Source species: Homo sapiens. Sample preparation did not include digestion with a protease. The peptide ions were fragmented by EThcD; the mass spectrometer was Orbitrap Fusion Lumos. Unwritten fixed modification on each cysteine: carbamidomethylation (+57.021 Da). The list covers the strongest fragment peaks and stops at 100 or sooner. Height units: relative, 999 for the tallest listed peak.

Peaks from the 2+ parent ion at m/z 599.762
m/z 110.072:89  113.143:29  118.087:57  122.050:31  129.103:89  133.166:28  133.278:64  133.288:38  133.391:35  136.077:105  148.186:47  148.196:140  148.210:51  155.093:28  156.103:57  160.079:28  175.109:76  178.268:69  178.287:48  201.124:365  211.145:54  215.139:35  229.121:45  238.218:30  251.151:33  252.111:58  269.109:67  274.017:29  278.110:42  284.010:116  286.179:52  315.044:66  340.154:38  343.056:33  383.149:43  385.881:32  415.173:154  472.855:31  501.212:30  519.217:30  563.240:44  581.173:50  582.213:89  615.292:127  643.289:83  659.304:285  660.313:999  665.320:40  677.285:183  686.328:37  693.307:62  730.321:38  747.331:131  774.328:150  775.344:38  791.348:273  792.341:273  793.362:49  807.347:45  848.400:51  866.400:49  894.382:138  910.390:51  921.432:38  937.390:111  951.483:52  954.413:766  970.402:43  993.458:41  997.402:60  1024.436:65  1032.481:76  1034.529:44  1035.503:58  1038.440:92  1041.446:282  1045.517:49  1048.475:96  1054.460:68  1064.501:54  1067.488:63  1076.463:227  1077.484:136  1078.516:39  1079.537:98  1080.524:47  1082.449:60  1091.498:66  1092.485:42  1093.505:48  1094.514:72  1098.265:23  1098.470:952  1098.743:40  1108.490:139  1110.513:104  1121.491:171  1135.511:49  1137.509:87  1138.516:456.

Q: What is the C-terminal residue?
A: Residue: valine (V).

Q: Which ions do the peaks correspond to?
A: y1+ +V = 118.087, y2+ +G = 175.109, y6+ = 693.307, y7+ +N = 807.347, y8+ +Y = 970.402, z6+ = 677.285, z9+ +IYN = 1067.488, b2+ +DI = 229.121, b5+ +YNH = 643.289, b6+ +M = 774.328, b7+ +Y = 937.390, b8+ +S = 1024.436, c5+ = 660.313, c6+ +M = 791.348, c7+ +Y = 954.413, c8+ +S = 1041.446, c9+ +G = 1098.470, z7+H+ = 792.341, c5-H+ = 659.304, a2+ = 201.124, a5+ = 615.292, internal-NH = 252.111, internal-HM = 269.109, internal-NHM = 383.149, internal-YNH = 415.173, imm H = 110.072, imm Y = 136.077

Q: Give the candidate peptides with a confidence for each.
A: DIYNHMYSGV - 99%